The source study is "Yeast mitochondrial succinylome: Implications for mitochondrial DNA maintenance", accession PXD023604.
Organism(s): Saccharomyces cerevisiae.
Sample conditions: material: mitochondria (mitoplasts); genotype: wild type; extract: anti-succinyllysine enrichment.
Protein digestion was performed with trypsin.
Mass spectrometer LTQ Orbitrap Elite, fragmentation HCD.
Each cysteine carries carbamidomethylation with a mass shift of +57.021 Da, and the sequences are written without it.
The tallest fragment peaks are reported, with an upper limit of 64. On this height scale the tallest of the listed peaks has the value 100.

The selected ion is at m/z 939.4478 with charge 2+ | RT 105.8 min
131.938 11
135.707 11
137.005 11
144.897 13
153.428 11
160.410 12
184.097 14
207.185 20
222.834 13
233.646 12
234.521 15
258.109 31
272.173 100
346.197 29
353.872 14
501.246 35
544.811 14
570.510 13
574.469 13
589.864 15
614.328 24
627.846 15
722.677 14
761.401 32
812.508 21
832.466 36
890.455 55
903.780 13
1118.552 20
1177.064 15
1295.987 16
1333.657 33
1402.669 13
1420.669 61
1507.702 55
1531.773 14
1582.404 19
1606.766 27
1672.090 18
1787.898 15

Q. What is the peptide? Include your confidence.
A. AADLSSNTK(+100.02)EFINDPR
Confidence: 99%

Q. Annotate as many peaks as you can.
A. 258.11 [b3], 272.17 [y2], 501.25 [y4], 614.33 [y5], 761.40 [y6], 1118.55 [y8], 1333.66 [y10], 1402.67 [y11-18], 1420.67 [y11], 1507.70 [y12]

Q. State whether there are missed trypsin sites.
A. There are none.

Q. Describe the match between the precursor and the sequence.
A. A theoretical m/z of 939.4474 puts the error at +0.4 ppm.